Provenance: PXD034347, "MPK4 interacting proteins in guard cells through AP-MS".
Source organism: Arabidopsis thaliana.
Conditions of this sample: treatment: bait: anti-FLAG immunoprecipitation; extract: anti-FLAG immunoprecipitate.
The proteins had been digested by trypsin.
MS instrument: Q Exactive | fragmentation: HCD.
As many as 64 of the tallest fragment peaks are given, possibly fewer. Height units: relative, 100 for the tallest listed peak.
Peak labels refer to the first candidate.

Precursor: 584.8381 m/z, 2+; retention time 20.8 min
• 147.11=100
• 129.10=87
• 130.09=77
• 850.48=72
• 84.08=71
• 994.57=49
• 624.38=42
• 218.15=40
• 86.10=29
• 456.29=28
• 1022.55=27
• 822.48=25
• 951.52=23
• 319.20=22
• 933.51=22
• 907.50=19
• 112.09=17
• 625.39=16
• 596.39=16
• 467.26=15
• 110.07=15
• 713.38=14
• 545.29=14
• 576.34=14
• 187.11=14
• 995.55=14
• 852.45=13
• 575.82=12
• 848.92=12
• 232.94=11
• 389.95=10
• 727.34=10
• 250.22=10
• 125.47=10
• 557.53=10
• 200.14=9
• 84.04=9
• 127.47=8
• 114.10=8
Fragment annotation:
m/z 147.11: y1
m/z 218.15: y2
m/z 319.20: y3
m/z 850.48: b8
m/z 951.52: b9
m/z 1022.55: b10
m/z 129.10: y1-H2O
m/z 130.09: y1-NH3
m/z 200.14: y2-H2O
m/z 933.51: b9-H2O
m/z 467.26: b9-H2O²⁺
m/z 994.57: a10
m/z 575.82: precursor-H2O²⁺
m/z 576.34: precursor-NH3²⁺
m/z 84.08: immonium K-NH3
Top candidate: KVYVFGGVTAK
Match probability: 0.85
Runners-up: none of these, 0.15
Molecular formula: C56H89N13O14
Monoisotopic mass: 1167.6652 Da
Mass error: -3.0 ppm
Neutral mass: 1167.662 Da
Residues the ladder does not order: K1-V8